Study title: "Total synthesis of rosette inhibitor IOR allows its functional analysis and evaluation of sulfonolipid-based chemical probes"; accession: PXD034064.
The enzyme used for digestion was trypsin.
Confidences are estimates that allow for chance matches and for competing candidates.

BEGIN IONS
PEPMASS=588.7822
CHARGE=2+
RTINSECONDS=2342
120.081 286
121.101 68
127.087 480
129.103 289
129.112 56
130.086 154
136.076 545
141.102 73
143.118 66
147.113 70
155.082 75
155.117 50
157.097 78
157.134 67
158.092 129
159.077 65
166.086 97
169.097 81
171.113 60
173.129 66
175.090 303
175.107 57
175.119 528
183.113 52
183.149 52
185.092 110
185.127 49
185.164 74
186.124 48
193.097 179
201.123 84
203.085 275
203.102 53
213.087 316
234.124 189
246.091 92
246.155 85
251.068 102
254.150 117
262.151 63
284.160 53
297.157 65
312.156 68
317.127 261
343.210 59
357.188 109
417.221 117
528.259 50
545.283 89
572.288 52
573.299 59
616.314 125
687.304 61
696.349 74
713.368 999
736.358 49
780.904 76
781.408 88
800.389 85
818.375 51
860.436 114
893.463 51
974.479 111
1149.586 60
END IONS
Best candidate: AMNFPAQAGNR [0.99]
Matched intensity: 44%
Cleavages seen: 7 of 10
Observed mass: 1175.550 Da
Order not shown by the fragments: A1-M2, A8-N10
Matched peaks:
m/z 120.081: F immonium
m/z 129.112: R immonium
m/z 141.102: int PA-CO
m/z 158.092: y1-NH3+
m/z 169.097: int PA
m/z 175.090: a2+
m/z 175.119: y1+
m/z 203.085: b2+
m/z 246.091: int MN
m/z 297.157: int PAQ
m/z 317.127: b3+
m/z 357.188: y7++
m/z 417.221: y4+
m/z 545.283: y5+
m/z 616.314: y6+
m/z 713.368: y7+
m/z 860.436: y8+
m/z 974.479: y9+